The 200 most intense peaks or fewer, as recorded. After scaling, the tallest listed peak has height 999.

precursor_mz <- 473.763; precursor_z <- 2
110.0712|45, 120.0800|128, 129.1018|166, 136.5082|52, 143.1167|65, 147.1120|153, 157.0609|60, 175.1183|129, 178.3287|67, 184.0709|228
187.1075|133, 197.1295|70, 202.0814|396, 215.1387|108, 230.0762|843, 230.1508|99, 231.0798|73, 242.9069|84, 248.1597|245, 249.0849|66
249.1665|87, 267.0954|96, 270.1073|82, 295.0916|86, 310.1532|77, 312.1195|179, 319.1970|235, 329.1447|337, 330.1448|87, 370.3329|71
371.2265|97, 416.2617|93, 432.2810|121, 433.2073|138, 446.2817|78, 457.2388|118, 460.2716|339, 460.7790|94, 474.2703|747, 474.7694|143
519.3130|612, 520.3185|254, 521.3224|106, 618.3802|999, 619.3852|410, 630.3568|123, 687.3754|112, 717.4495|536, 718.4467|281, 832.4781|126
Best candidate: NDVVSLATK, probability 99%
Theoretical neutral mass: 945.5131 Da | Explained intensity: 64% | Bonds covered: 8 of 8 | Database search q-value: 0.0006 | Observed mass: 945.511 Da | Cleavage: one end was not made by the enzyme | Residues the ladder does not order: none
Ions assigned: 147.1120 y1, 248.1597 y2, 319.1970 y3, 432.2810 y4, 519.3130 y5, 618.3802 y6, 717.4495 y7, 832.4781 y8, 230.0762 b2, 329.1447 b3, 129.1018 y1-H2O, 230.1508 y2-H2O, 312.1195 b3-NH3, 202.0814 a2, 187.1075 VS internal, 371.2265 VSLA internal, 231.0798 b2 M+1, 330.1448 b3 M+1, 520.3185 y5 M+1, 521.3224 y5 M+2, 619.3852 y6 M+1, 718.4467 y7 M+1

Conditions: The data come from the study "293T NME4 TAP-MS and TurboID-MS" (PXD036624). In terms of species, the sample is from Homo sapiens. Sample conditions: strain: HEK293T; material: cells; treatment: bait: NME4. The digesting enzyme was trypsin. Peptides were fragmented with HCD and the spectra were recorded on Q Exactive HF.